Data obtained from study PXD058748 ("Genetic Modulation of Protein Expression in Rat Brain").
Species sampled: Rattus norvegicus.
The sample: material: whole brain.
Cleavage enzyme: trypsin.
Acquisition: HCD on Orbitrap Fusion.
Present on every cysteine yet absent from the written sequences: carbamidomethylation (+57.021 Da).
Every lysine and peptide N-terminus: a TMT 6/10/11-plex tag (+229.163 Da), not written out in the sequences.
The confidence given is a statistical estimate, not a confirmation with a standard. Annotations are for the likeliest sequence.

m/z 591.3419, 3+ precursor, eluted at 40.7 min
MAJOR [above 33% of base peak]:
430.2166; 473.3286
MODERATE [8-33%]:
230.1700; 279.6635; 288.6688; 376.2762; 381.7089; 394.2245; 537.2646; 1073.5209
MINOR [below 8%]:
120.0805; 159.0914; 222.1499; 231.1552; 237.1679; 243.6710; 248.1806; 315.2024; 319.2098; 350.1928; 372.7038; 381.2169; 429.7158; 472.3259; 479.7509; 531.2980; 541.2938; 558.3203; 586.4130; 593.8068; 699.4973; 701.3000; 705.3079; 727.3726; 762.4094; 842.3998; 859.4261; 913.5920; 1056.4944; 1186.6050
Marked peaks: y1 +K at 376.2762, y2 +P at 473.3286, y2^2+ at 237.1679, y3 +L at 586.4130, y4 +L at 699.4973, b6^2+ at 479.7509, b7 +D at 1073.5209, b7^2+ at 537.2646, b8 +L at 1186.6050, b8^2+ at 593.8068, imm F at 120.0805, cleaved tag at 230.1700
Call: MHEAIFDLLPK - fairly confident, 90%
Chemical formula: C77[13C]8H136N16[15N]2O20S | Calculated monoisotopic mass: 1771.0108 Da | Mass error: -3.9 ppm | Source protein: Vacuolar protein sorting-associated protein 54 (Vps54, Q9JMK8) | Order not shown by the fragments: M1-F6